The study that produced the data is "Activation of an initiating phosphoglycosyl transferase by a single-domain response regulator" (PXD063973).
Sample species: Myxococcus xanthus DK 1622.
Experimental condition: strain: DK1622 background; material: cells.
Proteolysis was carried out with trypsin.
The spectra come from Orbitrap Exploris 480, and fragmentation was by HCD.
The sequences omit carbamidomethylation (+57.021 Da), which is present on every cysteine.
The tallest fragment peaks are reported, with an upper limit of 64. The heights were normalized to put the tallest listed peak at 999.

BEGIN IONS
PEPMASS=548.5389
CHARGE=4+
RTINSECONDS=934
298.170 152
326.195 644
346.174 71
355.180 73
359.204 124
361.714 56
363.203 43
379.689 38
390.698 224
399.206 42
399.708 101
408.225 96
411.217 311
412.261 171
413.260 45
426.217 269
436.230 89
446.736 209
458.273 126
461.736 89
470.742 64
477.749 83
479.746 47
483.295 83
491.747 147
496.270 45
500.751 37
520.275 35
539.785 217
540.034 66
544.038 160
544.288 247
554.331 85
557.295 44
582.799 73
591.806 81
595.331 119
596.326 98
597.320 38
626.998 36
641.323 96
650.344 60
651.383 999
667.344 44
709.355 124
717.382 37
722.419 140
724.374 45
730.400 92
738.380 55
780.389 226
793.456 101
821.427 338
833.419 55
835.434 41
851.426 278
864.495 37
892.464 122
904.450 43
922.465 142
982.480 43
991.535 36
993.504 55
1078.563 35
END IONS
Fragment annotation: y(3) = 359.204, y(4) = 458.273, y(5) = 595.331, y(5)^2+ = 298.170, y(6) = 724.374, y(7) = 821.427, y(7)^2+ = 411.217, y(8) = 892.464, y(8)^2+ = 446.736, y(9) = 991.535, y(9)^2+ = 496.270, y(10) = 1078.563, y(10)^2+ = 539.785, y(11)^2+ = 596.326, y(14)^2+ = 717.382, b(10)^2+ = 500.751, b(11)^2+ = 557.295, b(13)^2+ = 650.344, b(8)-H2O^2+ = 399.206, b(10)-H2O = 982.480, b(10)-H2O^2+ = 491.747, b(12)-H2O^2+ = 591.806, p-H2O^4+ = 544.038, p-NH3^4+ = 544.288
Best candidate: ELAAHHVGGQLSVAPEHVSPR (0.99)
Mods: none; Chemical formula: C95H151N31O29; Theoretical neutral mass: 2190.1294 Da; Explained intensity: 36%; Organism: Myxococcus xanthus; Residues the ladder does not order: E1-V7, G8-Q10, S19-R21